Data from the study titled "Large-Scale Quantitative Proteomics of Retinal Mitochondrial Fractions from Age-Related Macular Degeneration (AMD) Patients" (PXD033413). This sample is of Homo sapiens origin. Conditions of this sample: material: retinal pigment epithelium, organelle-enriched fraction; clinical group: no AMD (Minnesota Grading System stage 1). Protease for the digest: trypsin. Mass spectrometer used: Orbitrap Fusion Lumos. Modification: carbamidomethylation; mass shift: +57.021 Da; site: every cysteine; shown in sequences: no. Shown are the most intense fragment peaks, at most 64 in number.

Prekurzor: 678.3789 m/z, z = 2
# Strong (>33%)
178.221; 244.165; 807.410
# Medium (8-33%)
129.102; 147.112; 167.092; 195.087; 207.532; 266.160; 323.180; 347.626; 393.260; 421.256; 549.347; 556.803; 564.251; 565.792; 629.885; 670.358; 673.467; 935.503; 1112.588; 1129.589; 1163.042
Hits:
1. LLGHKPSQHNPK (90%)
Calculated mass: 1354.7470 Da; Error: -2.7 ppm; Cleavages seen: 5 of 11; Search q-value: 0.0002; Peptide ends: one end was not made by the enzyme
Fragment assignments: 147.112: y1 | 244.165: y2 | 807.410: y7 | 935.503: y8 | 1129.589: y10 | 421.256: b4 | 549.347: b5 | 1112.588: b10 | 556.803: b10^2 | 129.102: y1-H2O | 393.260: a4 | 167.092: GH-CO internal | 195.087: GH internal | 266.160: HK internal | 323.180: GHK internal | 564.251: PSQHN internal